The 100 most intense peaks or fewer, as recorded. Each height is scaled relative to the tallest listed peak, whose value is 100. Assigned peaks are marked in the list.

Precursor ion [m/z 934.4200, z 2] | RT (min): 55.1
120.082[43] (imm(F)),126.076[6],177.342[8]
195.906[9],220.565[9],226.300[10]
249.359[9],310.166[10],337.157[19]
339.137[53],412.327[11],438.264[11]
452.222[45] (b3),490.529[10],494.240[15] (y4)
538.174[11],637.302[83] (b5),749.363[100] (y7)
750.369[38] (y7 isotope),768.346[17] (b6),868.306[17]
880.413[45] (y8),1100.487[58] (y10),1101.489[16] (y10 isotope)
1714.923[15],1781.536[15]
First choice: [+42.0106]-YFVQGMGYMPSASMTR - 0.90
PTMs: acetylation on the N-terminus
Formula: C82H122N20O24S3
Theoretical neutral mass: 1866.8103 Da
Precursor error: +8.1 ppm
Explained intensity: 67%
Cleavages seen: 6 of 15
Protein match: Protein NDRG1 (NDRG1, Q92597)
Residues: 307-322
Precursor neutral mass: 1866.825 Da
Stretches of unproven order: Y1-V3, Q4-G5, G7-Y8, P10-A12, S13-R16

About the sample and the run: Sample source (organism): Homo sapiens. The protease used was trypsin. Tandem mass spectra were obtained by HCD.